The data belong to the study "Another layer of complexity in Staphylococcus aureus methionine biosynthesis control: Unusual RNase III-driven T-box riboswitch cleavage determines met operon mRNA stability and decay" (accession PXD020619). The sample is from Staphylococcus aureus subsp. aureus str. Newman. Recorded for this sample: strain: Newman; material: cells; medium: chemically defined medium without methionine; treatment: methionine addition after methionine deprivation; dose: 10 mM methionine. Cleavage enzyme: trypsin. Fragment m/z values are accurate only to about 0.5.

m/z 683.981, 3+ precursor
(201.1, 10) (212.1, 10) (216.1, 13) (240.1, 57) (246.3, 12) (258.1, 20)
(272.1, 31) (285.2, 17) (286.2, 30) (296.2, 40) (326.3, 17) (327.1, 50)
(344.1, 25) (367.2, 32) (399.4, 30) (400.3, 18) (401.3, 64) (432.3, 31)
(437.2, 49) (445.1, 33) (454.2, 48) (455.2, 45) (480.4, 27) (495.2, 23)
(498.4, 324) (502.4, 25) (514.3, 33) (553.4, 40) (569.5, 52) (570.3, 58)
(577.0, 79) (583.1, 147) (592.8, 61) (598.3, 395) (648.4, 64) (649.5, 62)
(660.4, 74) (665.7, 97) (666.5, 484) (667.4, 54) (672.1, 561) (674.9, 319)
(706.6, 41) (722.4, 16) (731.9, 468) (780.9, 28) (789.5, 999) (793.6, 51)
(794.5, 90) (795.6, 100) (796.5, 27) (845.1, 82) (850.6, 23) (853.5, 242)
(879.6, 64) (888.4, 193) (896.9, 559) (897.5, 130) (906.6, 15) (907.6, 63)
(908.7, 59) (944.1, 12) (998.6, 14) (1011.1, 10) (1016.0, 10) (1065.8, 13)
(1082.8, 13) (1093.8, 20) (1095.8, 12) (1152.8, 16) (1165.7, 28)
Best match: EQSQDNPVYYAQYAHAR[+10.0083]
Confidence: 0.99
Alternative assignments: -
Chemical formula: C83[13C]6H126N22[15N]4O30
Monoisotopic mass: 2048.9216 Da
Matched intensity: 50%
Backbone bonds with an ion: 8 of 16
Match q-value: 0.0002
From protein: Arginine--tRNA ligase (argS, A6QER9)
Residues: 425-441
Measured neutral mass: 2048.921 Da
Order taken from the database: E1-Q2, P7-V8, Y10-A11, Q12-R17
Assignments:
| m/z | ion |
|---|---|
| 240.1 | b2-H2O+ |
| 327.1 | b3-H2O+ |
| 495.2 | y8++ |
| 570.3 | b5-H2O+ |
| 577.0 | y9++ |
| 598.3 | y15+++ |
| 648.4 | b11++ |
| 674.9 | y11++ |
| 731.9 | y12++ |
| 789.5 | y13++ |
| 853.5 | y14++ |
| 888.4 | y15-NH3++ or y15-H2O++ |
| 896.9 | y15++ |